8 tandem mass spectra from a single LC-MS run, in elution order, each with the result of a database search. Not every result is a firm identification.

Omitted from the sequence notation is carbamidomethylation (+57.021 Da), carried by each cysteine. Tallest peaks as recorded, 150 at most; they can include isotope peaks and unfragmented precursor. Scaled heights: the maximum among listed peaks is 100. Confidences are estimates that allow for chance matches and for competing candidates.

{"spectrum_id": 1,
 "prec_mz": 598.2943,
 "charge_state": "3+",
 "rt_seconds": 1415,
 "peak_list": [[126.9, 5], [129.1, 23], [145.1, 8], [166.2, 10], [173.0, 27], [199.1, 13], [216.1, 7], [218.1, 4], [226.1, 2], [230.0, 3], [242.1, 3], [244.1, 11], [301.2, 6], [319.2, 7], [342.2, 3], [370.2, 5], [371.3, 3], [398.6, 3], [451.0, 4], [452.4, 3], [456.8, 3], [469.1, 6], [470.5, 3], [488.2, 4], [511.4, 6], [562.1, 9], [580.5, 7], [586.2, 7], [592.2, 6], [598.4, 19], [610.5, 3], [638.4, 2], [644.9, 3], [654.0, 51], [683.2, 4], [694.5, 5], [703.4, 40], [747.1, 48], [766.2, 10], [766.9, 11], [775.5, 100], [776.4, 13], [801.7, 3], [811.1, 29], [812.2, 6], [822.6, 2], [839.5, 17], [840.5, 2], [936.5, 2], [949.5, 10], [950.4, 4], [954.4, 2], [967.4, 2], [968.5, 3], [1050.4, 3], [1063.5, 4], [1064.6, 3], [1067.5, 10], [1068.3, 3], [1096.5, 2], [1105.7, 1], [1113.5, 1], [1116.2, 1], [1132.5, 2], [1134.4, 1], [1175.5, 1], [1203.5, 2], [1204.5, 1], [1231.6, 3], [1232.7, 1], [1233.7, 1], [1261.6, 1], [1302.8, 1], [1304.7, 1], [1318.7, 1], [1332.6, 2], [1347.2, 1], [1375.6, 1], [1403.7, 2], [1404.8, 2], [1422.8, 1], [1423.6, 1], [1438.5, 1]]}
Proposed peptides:
* N[Deamidated]GAGSVSRPSESTGSVTAK | 0.98
Mods: deamidation on N1; Monoisotopic mass: 1791.8599 Da; Intensity explained: 65%; Protein: Titin isoform X1 (ttn.2, A0AC58GHF7); Taxon: Danio rerio; Neutral mass: 1791.861 Da; Residues the ladder does not order: P9-T13, G14-S15, A18-K19
Explained peaks:
218.1  y2
319.2  y3
562.1  y6
1063.5  y11
610.5  y12++
654.0  y13++
703.4  y14++
747.1  y15++
775.5  y16++
811.1  y17++
839.5  y18++
173.0  b2
244.1  b3
1231.6  b13
1375.6  b15
129.1  y1-H2O
488.2  y5-NH3
949.5  y10-NH3
370.2  b5-H2O
145.1  a2
216.1  a3
950.4  y10-NH3 iso1
1064.6  y11 iso1
1232.7  b13 iso1

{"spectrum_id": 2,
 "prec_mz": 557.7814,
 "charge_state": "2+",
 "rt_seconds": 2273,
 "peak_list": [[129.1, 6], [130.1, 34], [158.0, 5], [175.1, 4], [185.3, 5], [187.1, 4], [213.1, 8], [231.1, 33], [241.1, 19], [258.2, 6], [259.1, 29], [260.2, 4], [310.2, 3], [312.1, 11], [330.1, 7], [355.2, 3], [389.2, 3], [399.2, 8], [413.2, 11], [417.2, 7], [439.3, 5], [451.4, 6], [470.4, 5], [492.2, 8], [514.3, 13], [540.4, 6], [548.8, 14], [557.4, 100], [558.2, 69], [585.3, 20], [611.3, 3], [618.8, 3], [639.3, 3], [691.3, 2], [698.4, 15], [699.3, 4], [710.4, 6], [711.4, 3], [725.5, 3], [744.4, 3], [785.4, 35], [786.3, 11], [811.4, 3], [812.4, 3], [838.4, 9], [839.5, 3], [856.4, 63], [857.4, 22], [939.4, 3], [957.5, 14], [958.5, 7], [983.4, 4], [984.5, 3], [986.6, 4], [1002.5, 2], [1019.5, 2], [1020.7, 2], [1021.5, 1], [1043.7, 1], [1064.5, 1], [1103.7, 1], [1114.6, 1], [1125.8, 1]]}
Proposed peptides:
* [Delta:H(2)C(2)]-MTASLATHEK | 0.80
Neutral mass: 1113.548 Da
Explained peaks:
413.2  y3
514.3  y4
585.3  y5
698.4  y6
785.4  y7
856.4  y8
957.5  y9
158.0  b1
259.1  b2
330.1  b3
417.2  b4
129.1  y1-H2O
258.2  y2-H2O
838.4  y8-H2O
939.4  y9-H2O
470.4  y9-H2O++
241.1  b2-H2O
312.1  b3-H2O
399.2  b4-H2O
130.1  a1
231.1  a2
389.2  a4
811.4  a8
548.8  prec-H2O++
699.3  y6 iso1
786.3  y7 iso1
857.4  y8 iso1
958.5  y9 iso1

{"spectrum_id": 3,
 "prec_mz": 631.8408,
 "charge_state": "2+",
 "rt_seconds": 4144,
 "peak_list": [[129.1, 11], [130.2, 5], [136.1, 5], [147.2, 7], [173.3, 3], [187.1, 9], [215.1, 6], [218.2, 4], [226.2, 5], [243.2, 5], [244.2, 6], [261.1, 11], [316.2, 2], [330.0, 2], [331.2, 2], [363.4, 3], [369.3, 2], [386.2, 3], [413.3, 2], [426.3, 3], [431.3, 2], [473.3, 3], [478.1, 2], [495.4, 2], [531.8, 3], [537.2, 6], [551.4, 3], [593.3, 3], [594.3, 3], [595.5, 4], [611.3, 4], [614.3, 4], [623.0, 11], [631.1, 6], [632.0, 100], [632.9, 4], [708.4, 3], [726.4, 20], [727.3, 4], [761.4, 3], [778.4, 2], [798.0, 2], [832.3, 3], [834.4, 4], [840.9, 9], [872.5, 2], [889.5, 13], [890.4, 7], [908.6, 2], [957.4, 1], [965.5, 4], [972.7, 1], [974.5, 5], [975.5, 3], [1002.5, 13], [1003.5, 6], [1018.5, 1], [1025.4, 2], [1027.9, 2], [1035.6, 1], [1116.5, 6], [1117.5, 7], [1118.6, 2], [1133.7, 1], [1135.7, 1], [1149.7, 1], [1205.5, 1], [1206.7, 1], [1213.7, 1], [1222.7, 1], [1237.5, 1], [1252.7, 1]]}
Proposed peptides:
* [Acetyl]-VRDVVDYINK | 0.55
Neutral mass: 1261.667 Da
Explained peaks:
147.2  y1
261.1  y2
537.2  y4
965.5  y8
413.3  b3
611.3  b5
726.4  b6
889.5  b7
1002.5  b8
1116.5  b9
129.1  y1-H2O
593.3  b5-H2O
708.4  b6-H2O
872.5  b7-NH3
974.5  a8
623.0  prec-H2O++
136.1  Y immonium
727.3  b6 iso1
890.4  b7 iso1
1003.5  b8 iso1

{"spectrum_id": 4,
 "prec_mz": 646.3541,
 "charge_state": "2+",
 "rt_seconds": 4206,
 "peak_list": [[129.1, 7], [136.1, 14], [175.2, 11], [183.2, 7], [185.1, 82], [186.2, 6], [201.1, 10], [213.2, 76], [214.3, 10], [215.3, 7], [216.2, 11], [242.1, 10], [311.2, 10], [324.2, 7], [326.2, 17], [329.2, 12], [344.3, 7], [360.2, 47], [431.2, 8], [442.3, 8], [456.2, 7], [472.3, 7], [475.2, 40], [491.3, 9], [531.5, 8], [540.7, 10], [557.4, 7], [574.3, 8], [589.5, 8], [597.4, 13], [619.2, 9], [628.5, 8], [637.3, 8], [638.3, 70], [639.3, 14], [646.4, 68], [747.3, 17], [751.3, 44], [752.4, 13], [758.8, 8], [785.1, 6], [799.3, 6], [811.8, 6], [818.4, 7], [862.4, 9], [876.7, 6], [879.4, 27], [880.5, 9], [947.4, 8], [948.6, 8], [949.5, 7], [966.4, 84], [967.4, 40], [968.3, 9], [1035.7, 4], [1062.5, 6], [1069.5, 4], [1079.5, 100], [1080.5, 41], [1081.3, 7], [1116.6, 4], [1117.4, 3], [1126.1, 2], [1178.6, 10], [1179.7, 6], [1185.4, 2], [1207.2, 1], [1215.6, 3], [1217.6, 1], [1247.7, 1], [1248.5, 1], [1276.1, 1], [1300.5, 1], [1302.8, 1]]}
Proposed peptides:
* IVLSQLYN[Deamidated]GQR | 0.98
Mods: deamidation on N8; Monoisotopic mass: 1290.6932 Da; Intensity explained: 66%; Protein: Periostin (postnb, A0A0R4IS83); Taxon: Danio rerio; Neutral mass: 1290.694 Da; Residues the ladder does not order: G9-Q10
Explained peaks:
175.2  y1
360.2  y3
475.2  y4
638.3  y5
751.3  y6
879.4  y7
966.4  y8
1079.5  y9
540.7  y9++
1178.6  y10
213.2  b2
326.2  b3
862.4  y7-NH3
1062.5  y9-NH3
185.1  a2
136.1  Y immonium
639.3  y5 iso1
752.4  y6 iso1
880.5  y7 iso1
967.4  y8 iso1
1080.5  y9 iso1
1179.7  y10 iso1

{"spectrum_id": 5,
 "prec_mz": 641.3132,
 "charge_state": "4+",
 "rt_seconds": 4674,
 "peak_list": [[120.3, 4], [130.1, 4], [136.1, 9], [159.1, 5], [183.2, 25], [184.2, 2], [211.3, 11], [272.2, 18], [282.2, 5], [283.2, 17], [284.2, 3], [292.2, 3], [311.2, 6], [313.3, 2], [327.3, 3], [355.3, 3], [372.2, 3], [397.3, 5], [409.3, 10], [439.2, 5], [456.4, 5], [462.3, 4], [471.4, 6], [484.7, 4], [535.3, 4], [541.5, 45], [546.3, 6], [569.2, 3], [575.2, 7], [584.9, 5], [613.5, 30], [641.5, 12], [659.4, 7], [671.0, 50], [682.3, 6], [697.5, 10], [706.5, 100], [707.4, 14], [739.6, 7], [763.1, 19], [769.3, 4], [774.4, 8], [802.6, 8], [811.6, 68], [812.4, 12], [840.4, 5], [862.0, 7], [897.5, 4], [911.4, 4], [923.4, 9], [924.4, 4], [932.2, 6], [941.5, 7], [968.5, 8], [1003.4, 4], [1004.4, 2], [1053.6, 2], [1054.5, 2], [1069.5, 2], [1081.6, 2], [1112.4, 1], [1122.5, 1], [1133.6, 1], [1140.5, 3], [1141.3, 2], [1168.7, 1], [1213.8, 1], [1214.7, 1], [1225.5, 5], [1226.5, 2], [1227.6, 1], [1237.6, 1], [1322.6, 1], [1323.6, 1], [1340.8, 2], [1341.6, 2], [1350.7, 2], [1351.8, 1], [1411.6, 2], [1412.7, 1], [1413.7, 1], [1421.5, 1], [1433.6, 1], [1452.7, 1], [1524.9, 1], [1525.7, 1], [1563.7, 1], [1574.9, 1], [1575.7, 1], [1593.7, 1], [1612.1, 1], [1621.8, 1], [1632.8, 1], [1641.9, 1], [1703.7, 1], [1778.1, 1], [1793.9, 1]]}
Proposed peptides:
* [Delta:H(2)C(2)]-CGDSALNDPKM[Oxidation]YVQTTLDVHKK | 0.25
Neutral mass: 2561.224 Da
Explained peaks:
739.6  y6
840.4  y7
941.5  y8
471.4  y8++
535.3  y9++
584.9  y10++
706.5  y18+++
697.5  b12++
811.6  b14++
541.5  b14+++
862.0  b15++
130.1  y1-NH3
923.4  y8-H2O
159.1  a1
136.1  Y immonium
924.4  y8-H2O iso1

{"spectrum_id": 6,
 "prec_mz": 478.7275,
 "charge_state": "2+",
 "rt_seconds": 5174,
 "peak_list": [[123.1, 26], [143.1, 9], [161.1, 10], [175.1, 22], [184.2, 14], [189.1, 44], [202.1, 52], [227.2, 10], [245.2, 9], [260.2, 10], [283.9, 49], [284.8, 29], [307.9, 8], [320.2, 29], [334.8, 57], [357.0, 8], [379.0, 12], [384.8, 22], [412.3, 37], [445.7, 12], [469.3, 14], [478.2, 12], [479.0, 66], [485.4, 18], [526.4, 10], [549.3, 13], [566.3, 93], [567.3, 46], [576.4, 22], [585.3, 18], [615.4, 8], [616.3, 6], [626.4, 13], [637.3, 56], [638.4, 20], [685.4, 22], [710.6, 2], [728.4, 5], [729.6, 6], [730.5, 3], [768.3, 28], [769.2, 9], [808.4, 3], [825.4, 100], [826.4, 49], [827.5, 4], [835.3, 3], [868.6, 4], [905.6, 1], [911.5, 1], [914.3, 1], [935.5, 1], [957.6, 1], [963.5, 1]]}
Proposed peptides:
* MGMAPFFR | 0.99
Mods: none; Monoisotopic mass: 955.4408 Da; Intensity explained: 54%; Protein: Crystallin, beta A1, like 1 (cryba1l1, A0A8M1N5I8); Taxon: Danio rerio; Neutral mass: 955.440 Da; Cleavage: one end was not made by the enzyme; Residues the ladder does not order: none
Explained peaks:
175.1  y1
469.3  y3
566.3  y4
283.9  y4++
637.3  y5
768.3  y6
384.8  y6++
825.4  y7
189.1  b2
320.2  b3
549.3  y4-NH3
808.4  y7-NH3
161.1  a2
567.3  y4 iso1
638.4  y5 iso1
769.2  y6 iso1
826.4  y7 iso1

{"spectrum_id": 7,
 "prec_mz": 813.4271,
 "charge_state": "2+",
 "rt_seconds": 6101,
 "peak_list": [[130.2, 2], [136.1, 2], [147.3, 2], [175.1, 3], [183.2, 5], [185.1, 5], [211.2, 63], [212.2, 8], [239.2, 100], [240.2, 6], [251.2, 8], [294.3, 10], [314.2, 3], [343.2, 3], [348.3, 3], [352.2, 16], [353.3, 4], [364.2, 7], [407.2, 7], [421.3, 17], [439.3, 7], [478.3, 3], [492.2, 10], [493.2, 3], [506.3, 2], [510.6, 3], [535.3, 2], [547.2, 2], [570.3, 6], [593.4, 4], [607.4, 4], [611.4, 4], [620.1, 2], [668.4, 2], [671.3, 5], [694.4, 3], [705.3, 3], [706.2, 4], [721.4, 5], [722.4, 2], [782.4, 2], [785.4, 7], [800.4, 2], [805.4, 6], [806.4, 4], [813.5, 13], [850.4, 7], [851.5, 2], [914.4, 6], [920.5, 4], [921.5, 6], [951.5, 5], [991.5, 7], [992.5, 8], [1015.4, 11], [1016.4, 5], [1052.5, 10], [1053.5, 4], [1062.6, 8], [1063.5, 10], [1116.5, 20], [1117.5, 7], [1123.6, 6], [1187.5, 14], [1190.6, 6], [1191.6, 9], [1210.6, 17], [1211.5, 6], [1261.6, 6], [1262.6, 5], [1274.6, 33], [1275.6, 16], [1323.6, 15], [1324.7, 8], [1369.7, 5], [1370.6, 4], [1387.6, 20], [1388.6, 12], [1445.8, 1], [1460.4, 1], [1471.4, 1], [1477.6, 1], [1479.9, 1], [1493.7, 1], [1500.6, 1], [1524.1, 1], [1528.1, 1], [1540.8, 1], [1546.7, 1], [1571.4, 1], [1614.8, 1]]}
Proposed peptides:
* [Delta:H(2)C(2)]-VLISATTENTYLM[Oxidation]K | 0.75
Neutral mass: 1624.840 Da
Explained peaks:
294.3  y2
407.2  y3
570.3  y4
671.3  y5
785.4  y6
914.4  y7
1015.4  y8
1116.5  y9
1187.5  y10
1274.6  y11
1387.6  y12
239.2  b2
352.2  b3
439.3  b4
611.4  b6
1369.7  y12-H2O
421.3  b4-H2O
492.2  b5-H2O
593.4  b6-H2O
211.2  a2
1191.6  a11
136.1  Y immonium
353.3  b3 iso1
493.2  b5-H2O iso1
1016.4  y8 iso1
1117.5  y9 iso1
1275.6  y11 iso1
1388.6  y12 iso1

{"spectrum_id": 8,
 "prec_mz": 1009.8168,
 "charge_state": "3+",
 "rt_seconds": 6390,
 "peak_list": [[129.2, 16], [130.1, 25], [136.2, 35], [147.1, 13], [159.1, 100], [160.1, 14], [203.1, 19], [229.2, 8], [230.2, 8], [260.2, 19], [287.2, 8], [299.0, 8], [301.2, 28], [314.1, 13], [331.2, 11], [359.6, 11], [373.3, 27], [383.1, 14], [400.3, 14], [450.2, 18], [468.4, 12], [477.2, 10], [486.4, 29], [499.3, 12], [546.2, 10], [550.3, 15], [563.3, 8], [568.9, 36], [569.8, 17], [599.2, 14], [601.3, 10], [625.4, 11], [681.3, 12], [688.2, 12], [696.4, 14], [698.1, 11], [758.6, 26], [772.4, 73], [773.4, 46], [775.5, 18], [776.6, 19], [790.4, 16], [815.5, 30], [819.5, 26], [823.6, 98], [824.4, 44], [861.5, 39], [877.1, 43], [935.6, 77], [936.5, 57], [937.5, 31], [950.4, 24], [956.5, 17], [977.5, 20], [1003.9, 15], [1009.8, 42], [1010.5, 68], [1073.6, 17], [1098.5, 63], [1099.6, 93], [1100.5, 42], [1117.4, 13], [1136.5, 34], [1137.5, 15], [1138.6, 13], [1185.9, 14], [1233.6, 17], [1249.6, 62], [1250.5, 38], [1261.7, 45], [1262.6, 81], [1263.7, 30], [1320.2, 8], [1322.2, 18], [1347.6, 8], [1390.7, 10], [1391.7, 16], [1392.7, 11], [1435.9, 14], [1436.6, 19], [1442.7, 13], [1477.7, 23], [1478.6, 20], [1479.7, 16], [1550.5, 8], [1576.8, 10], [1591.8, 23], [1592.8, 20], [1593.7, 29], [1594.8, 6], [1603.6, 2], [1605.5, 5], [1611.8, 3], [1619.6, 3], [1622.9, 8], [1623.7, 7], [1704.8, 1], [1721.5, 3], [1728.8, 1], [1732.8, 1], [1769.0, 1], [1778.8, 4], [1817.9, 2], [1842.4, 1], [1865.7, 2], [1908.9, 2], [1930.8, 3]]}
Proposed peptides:
* TTYNDKLNADLWNSEYYYGN[Deamidated]DIILK | 0.55
* TTYNDKLNADLWN[Deamidated]SEYYYGNDIILK | 0.20
* TTYNDKLNADLWNSEYYYGNDIILK via the M+1 peak | 0.15
Protein: Apolipoprotein Bb, tandem duplicate 1 isoform X1 (apobb.1, A0A8M2B7H0); Taxon: Danio rerio; Neutral mass: 3026.429 Da
Explained peaks (top candidate):
147.1  y1
260.2  y2
373.3  y3
486.4  y4
601.3  y5
301.2  y5++
773.4  y7
936.5  y8
1099.6  y9
550.3  y9++
1262.6  y10
1391.7  y11
696.4  y11++
1778.8  y14
203.1  b2
950.4  b8
1136.5  b10
568.9  b10++
1249.6  b11
625.4  b11++
775.5  b13++
130.1  y1-NH3
1619.6  b14-NH3
136.2  Y immonium
159.1  W immonium
937.5  y8 iso1
1100.5  y9 iso1
1137.5  b10 iso1
1250.5  b11 iso1
1263.7  y10 iso1
1392.7  y11 iso1

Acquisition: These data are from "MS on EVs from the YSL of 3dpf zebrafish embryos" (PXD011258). Biological source: Danio rerio. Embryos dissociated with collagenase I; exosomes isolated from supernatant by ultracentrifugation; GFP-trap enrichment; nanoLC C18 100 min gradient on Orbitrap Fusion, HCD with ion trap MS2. Enzyme used for proteolysis: trypsin. Data were collected with HCD fragmentation on LTQ Orbitrap. The fragment scans are low resolution (about ±0.5 m/z).